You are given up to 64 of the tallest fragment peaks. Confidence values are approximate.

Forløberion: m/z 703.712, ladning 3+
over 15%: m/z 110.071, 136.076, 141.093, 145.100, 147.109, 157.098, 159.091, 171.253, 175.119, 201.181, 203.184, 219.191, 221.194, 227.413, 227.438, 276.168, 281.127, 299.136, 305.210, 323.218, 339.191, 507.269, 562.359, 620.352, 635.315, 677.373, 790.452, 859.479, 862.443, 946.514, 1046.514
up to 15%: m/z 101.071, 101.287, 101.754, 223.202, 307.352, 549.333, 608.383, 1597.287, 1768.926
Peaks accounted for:
  677.37 b(4)+
  276.17 y(2)+
  1046.51 y(9)+
  507.27 b(2)+
  299.14 int PSN
  635.32 y(5)+
  175.12 y(1)+
  620.35 b(3)+
  946.51 b(7)-H2O+
  790.45 b(5)+
  862.44 y(7)+
  859.48 b(6)-H2O+
  305.21 whole tag
Likeliest peptide: (itraq8)-SDLGLSSVPSNIPFDTR
Assignment confidence: 0.99
PTMs: an iTRAQ 8-plex tag on the N-terminus
Formula: C85[13C]7H149N24[15N]O31
Explained intensity: 52%
Protein match: Asporin (ASPN, A0A452ESI2)
Residues: 79-95
Taxon: Capra hircus
Specificity: one end was not made by the enzyme

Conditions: The sample was obtained from Capra hircus. Recorded for this sample: strain: Anhui white goat; material: ovary; itraq mix: prepubertal and pubertal ovaries. Proteins were cut into peptides with trypsin. Data were collected on Q Exactive HF.